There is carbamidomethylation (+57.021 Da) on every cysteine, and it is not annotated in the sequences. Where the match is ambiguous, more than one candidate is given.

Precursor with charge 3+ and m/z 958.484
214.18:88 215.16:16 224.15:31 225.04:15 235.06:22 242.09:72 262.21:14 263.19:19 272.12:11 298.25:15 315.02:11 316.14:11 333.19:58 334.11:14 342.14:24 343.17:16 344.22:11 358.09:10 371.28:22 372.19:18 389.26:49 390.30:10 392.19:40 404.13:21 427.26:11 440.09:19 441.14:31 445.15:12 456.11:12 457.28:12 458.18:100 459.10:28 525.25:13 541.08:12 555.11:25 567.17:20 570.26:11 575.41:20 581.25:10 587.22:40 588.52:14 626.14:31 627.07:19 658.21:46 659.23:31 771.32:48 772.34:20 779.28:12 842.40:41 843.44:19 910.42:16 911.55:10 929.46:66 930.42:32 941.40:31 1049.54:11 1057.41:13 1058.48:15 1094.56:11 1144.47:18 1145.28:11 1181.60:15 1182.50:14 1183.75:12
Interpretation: QLFPTLQTHTMLASCSQSALAEPVSR [fairly high, 90%]
Modified residues: only the fixed ones
Elemental formula: C123H201N35O40S2
Intensity explained: 45%
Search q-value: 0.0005
Source protein: Uncharacterized aminotransferase YcbU (ycbU, P42253)
Position in protein: 10-35
Taxon: Bacillus subtilis
What each peak is: {"214.18": "a2", "242.09": "b2", "262.21": "y2", "389.26": "b3", "390.30": "b3 iso1", "441.14": "y4-NH3", "458.18": "y4", "459.10": "y4 iso1", "570.26": "b5-NH3 or y5-NH3", "587.22": "y5 or b5", "658.21": "y6", "771.32": "y7", "772.34": "y7 iso1", "842.40": "y8", "843.44": "y8 iso1", "929.46": "y9 or b8", "1057.41": "y10"}

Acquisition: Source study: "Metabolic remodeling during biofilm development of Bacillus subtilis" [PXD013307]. Derived from Bacillus subtilis subsp. subtilis NCIB 3610 = ATCC 6051 = DSM 10. Recorded for this sample: strain: NCIB 3610; material: pellicle biofilm cells; time: 32 h. Proteolysis was carried out with trypsin. Fragmentation: HCD. Fragment m/z values are accurate only to about 0.5.